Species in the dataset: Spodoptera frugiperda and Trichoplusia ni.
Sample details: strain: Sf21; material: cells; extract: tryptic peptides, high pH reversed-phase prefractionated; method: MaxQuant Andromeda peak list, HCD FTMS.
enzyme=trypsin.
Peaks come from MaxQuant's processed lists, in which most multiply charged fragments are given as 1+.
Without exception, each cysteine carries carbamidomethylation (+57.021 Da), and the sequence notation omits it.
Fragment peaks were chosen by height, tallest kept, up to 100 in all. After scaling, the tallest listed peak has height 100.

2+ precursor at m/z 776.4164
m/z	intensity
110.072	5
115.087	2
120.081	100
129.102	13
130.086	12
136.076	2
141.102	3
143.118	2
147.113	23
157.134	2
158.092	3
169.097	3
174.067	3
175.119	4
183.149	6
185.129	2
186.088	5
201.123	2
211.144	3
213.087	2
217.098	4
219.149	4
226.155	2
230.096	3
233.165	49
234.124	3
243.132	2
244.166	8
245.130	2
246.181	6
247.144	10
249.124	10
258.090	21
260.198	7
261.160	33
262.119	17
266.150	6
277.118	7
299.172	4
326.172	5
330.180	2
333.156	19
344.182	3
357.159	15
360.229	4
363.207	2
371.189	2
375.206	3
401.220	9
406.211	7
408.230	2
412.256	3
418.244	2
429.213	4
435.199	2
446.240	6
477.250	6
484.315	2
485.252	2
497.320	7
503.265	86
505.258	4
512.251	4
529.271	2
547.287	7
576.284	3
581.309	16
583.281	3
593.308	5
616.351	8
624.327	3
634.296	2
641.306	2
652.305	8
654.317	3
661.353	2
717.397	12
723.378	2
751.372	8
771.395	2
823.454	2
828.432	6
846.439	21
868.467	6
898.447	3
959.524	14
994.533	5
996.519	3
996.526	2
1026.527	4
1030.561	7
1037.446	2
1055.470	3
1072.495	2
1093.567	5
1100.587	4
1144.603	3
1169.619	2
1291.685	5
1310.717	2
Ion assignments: imm F (120.081), y1-H2O (129.102), y1-NH3 (130.086), y1 (147.113), int. AI-CO (157.134), int. NA-CO (158.092), int. LP-CO (183.149), int. AI (185.129), int. NA (186.088), int. LP (211.144), int. PC-CO (230.096), a2 (233.165), int. FN-CO (234.124), int. IE (243.132), y2 (246.181), int. PC (258.090), b2 (261.160), int. FN (262.119), int. NAI (299.172), int. IET-H2O (326.172), int. FNA (333.156), int. IET (344.182), int. PCV (357.159), y3 (406.211), b3 (408.230), int. LFNA (446.240), y4-H2O (485.252), y4 (503.265), b5-NH3 (576.284), b5 (593.308), y5 (616.351), y6 (717.397), y7-H2O (828.432), y7 (846.439), y8 (959.524), y9 (1030.561), y10 (1144.603)
Best hit: FLFNAIETLPCVK, probability 99%
PTMs: only the fixed ones
Formula: C73H114N16O19S
Monoisotopic mass: 1550.8167 Da
Bonds covered: 11 of 12
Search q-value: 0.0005
Observed mass: 1550.818 Da
Residues the ladder does not order: F1-L2